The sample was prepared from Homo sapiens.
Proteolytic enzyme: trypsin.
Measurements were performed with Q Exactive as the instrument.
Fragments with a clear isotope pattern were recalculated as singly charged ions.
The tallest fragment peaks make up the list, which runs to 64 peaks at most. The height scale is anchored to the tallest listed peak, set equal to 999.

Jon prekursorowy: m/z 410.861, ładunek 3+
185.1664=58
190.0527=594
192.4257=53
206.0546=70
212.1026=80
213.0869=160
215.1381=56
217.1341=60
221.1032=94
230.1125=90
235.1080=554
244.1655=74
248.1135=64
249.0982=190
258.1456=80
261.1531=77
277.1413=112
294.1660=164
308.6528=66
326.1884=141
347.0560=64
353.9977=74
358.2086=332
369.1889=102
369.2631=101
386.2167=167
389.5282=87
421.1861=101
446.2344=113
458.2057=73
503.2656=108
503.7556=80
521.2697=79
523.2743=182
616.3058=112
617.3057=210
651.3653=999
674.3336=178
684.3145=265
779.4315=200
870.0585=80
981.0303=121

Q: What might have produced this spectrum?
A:
1) [Acetyl]-M[Oxidation]DFQHRPGGK | 0.99

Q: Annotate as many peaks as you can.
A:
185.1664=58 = ?
190.0527=594 = b1
192.4257=53 = ?
206.0546=70 = ?
212.1026=80 = PGG internal
213.0869=160 = ?
215.1381=56 = ?
217.1341=60 = ?
221.1032=94 = ?
230.1125=90 = ?
235.1080=554 = ?
244.1655=74 = ?
248.1135=64 = ?
249.0982=190 = ?
258.1456=80 = ?
261.1531=77 = y3
277.1413=112 = ?
294.1660=164 = ?
308.6528=66 = ?
326.1884=141 = y6 2+
347.0560=64 = ?
353.9977=74 = ?
358.2086=332 = y4
369.1889=102 = ?
369.2631=101 = ?
386.2167=167 = ?
389.5282=87 = precursor-CH4SO 3+
421.1861=101 = ?
446.2344=113 = ?
458.2057=73 = ?
503.2656=108 = ?
503.7556=80 = ?
521.2697=79 = y9 2+
523.2743=182 = ?
616.3058=112 = ?
617.3057=210 = ?
651.3653=999 = y6
674.3336=178 = ?
684.3145=265 = ?
779.4315=200 = y7
870.0585=80 = ?
981.0303=121 = ?